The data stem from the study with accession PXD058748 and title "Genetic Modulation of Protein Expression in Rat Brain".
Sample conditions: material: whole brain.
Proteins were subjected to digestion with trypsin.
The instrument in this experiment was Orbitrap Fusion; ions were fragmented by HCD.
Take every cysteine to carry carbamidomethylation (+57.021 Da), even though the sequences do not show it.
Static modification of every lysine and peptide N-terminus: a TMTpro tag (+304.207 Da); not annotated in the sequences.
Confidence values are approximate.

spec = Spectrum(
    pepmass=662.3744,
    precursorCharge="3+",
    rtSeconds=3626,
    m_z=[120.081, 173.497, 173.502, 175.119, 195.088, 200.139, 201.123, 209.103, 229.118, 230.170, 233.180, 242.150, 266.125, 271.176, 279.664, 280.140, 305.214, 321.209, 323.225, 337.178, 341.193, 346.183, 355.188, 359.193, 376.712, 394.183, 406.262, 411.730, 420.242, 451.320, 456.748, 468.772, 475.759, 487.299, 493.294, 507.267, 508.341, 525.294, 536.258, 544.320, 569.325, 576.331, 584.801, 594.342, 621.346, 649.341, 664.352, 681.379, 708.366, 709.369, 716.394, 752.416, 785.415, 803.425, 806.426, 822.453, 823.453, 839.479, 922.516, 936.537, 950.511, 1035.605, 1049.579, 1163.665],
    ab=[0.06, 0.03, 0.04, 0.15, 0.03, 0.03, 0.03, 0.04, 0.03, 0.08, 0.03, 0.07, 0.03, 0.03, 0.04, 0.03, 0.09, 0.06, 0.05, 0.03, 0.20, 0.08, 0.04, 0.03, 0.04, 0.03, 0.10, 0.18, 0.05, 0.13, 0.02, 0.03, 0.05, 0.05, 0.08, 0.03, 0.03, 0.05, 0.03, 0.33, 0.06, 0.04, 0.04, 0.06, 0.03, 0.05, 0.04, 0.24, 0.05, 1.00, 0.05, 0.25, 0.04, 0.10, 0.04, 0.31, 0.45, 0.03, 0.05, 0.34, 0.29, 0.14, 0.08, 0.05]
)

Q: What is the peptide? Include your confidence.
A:
  TSTDLQVLAAHGAQIR, probability 0.99

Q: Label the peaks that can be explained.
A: 175.119 = y1; 195.088 = internal-HG; 201.123 = internal-DL-CO; 209.103 = internal-AH; 229.118 = internal-DL; 242.150 = internal-LQ; 266.125 = internal-AHG; 271.176 = y2-NH3; 280.140 = internal-AAH; 305.214 = cleaved tag; 341.193 = y6(2+); 376.712 = y7(2+); 394.183 = internal-HGAQ; 406.262 = b1; 468.772 = y9(2+); 487.299 = y4; 493.294 = b2; 544.320 = y5; 576.331 = b3-H2O; 594.342 = b3; 664.352 = y6-NH3; 681.379 = y6; 709.369 = b4; 752.416 = y7; 806.426 = y8-NH3; 822.453 = b5; 823.453 = y8; 922.516 = a6; 936.537 = y9; 950.511 = b6; 1035.605 = y10; 1049.579 = b7; 1163.665 = y11

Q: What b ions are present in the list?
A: b1, b2, b3, b4, b5, b6 and b7.